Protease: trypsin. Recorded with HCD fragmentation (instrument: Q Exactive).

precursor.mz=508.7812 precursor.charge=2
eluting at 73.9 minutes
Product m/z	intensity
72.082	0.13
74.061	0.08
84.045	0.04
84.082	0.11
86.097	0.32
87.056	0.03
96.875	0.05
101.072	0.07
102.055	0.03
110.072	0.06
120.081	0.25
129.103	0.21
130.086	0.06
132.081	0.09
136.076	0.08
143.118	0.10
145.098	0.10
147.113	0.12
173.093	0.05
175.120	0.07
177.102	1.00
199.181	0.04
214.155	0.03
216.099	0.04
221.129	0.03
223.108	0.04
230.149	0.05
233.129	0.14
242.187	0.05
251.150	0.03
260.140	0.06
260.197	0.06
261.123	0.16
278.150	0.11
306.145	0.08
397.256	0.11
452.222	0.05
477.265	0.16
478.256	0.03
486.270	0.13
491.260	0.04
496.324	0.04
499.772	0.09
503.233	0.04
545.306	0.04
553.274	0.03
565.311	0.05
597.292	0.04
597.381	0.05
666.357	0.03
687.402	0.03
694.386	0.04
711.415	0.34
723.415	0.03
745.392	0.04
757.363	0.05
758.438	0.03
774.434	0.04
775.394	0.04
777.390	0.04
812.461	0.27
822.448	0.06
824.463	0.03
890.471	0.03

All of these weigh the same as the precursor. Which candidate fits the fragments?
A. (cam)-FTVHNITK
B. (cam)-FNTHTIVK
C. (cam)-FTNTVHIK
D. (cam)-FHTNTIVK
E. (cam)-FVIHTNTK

Option C: (cam)-FTNTVHIK.

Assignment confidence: 85%
Marked peaks:
a1+: 177.102
y6+: 711.415
immonium L/I: 86.097
y7+: 812.461
immonium F: 120.081
y1-H2O+: 129.103
immonium V: 72.082
y1+: 147.113
y3+: 397.256
immonium K-NH3: 84.082
a2+: 278.150
precursor-H2O++: 499.772
immonium T: 74.061
b2+: 306.145
y2+: 260.197
y1-NH3+: 130.086
immonium H: 110.072
y2-H2O+: 242.187
b6+: 757.363
internal-NTVH: 452.222
y4+: 496.324
y6-NH3+: 694.386
internal-TN: 216.099
immonium N: 87.056
internal-HI: 251.150